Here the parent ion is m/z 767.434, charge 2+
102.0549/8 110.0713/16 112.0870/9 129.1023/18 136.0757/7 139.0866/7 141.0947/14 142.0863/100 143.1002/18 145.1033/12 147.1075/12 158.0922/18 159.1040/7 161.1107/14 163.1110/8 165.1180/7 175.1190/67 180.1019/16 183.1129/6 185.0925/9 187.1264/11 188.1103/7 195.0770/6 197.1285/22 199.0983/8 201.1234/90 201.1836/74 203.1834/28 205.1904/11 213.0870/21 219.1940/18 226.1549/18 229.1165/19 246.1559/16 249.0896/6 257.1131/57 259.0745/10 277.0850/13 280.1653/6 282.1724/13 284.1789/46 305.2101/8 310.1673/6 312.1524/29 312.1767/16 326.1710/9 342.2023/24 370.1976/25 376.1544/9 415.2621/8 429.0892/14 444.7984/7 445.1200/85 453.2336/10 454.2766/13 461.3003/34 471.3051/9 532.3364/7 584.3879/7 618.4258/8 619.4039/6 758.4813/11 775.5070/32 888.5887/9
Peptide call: [+42.0106]-VDIM[+15.9949]ELPK[+304.2054]AR, probability 99%
Modifications: acetylation on the N-terminus, oxidation on M4 and an iTRAQ 8-plex tag on K8
Molecular formula: C60[13C]7H116N17[15N]O20S
Intensity explained: 34%
Source protein: Replication protein A 14 kDa subunit (Rpa3, A6IDX0)
Position in protein: 2-11
Order taken from the database: M4-E5, P7-K8
Annotation: {"175.1190": "y1", "246.1559": "y2", "775.5070": "y4", "888.5887": "y5", "444.7984": "y5++", "142.0863": "b1", "257.1131": "b2", "370.1976": "b3", "158.0922": "y1-NH3", "758.4813": "y4-NH3", "453.2336": "b4-CH4SO", "229.1165": "a2", "342.2023": "a3", "376.1544": "int(DIM[+15.9949])", "102.0549": "imm(E)", "112.0870": "imm(R-NH3)", "305.2101": "whole tag"}

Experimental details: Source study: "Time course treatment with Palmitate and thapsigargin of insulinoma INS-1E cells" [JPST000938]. Source species: Rattus rattus. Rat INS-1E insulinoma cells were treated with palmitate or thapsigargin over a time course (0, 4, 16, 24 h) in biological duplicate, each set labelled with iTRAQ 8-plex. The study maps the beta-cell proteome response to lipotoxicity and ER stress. Experimental condition: material: INS-1E insulinoma cells; strain: INS-1E. Proteolysis: trypsin. Instrument = LTQ Orbitrap Velos; fragmentation = HCD.